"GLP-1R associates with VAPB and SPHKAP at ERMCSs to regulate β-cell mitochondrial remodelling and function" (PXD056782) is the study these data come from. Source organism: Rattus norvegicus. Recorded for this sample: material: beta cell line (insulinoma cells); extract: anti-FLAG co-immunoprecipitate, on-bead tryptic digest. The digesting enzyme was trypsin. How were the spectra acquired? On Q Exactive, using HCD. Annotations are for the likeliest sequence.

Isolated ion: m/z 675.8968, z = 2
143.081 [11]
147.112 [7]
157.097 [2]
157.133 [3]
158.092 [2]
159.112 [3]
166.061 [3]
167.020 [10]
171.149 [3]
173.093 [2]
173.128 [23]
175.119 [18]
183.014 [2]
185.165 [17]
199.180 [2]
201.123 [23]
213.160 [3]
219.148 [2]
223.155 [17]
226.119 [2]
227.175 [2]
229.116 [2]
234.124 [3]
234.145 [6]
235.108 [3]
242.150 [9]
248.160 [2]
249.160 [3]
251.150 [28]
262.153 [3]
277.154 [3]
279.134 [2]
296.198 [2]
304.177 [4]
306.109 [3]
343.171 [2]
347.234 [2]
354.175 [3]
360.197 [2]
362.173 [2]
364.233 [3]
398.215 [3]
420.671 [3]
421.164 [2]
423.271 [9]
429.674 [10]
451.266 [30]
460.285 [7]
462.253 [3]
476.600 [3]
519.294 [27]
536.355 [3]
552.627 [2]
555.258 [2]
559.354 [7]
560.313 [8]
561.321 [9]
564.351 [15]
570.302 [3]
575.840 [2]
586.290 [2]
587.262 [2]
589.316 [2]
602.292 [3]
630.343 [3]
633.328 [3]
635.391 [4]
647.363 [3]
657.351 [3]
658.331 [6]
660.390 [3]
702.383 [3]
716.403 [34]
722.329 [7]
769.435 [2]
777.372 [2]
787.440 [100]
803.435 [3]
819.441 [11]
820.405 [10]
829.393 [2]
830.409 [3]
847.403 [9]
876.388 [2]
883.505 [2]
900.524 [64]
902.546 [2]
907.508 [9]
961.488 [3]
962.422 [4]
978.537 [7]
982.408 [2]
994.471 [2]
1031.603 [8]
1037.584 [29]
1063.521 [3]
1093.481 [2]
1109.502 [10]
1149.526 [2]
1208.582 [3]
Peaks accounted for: [(175.119, "y1"), (360.197, "y3"), (560.313, "y5"), (716.403, "y7"), (787.440, "y8"), (900.524, "y9"), (1037.584, "y10"), (519.294, "y10(2+)"), (575.840, "y11(2+)"), (201.123, "b2"), (451.266, "b4"), (564.351, "b5"), (635.391, "b6"), (158.092, "y1-NH3"), (343.171, "y3-NH3"), (769.435, "y8-H2O"), (883.505, "y9-NH3"), (296.198, "b3-H2O"), (173.128, "a2"), (423.271, "a4"), (536.355, "a5"), (157.097, "int GV"), (199.180, "int LI-CO"), (223.155, "int IH-CO"), (227.175, "int LI"), (242.150, "int LAG"), (251.150, "int IH"), (364.233, "int LIH")]
Candidate: SLIHLAGVSLGQR
Reliability: confident, 99%
PTMs: none; Calculated mass: 1349.7779 Da; Bonds covered: 8 of 12; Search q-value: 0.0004; Protein: DNA (cytosine-5)-methyltransferase 1 (Dnmt1, Q9Z330); Residues: 589-601; Stretches of unproven order: S1-L2, G7-V8, S9-L10, G11-Q12